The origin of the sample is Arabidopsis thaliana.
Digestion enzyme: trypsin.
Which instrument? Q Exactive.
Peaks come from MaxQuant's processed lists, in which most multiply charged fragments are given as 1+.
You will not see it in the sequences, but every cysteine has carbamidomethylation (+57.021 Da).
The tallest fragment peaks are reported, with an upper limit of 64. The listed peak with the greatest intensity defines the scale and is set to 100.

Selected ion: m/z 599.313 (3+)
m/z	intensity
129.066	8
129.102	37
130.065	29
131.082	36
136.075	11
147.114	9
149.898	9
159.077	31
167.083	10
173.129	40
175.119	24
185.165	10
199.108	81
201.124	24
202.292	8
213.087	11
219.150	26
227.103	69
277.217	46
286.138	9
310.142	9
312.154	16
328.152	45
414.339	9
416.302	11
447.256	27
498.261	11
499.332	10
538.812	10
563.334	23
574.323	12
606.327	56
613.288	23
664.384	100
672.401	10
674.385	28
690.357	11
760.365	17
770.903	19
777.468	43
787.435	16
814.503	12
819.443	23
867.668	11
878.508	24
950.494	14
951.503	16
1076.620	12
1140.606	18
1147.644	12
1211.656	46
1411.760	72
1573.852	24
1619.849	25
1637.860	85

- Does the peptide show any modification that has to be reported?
  Yep: oxidation on M13.

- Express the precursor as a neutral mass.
  1794.917 Da, calculated as (m/z − 1.00728) × 3.

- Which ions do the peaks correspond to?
  a2+ (131.082); b2+ (159.077); internal TV-CO (173.129); y1+ (175.119); internal PE-CO (199.108); internal TV (201.124); internal PE (227.103); internal VAD (286.138); internal PET-H2O (310.142); internal PET (328.152); y3+ (416.302); y4+ (563.334); y10++ (606.327); internal PETVAD (613.288); y5+ (664.384); y13++ (770.903); y6+ (777.468); y14-CH4SO++ (787.435); y14++ (819.443); y7+ (878.508); y9+ (1140.606); y10-CH4SO+ (1147.644); y10+ (1211.656); y12+ (1411.760); y14-CH4SO+ (1573.852); y14-H2O+ (1619.849); y14+ (1637.860)

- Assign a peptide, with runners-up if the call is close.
  1. ASPETVADFTLTM[+15.9949]LKR - firm, 99%

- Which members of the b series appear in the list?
  b2.

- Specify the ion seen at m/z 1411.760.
  The peak at m/z 1411.760 is y12+: the last 12 residues (TVADFTLTMLKR), charge 1+.

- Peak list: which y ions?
  y1, y3, y4, y5, y6, y7, y9, y10, y12, y13 and y14.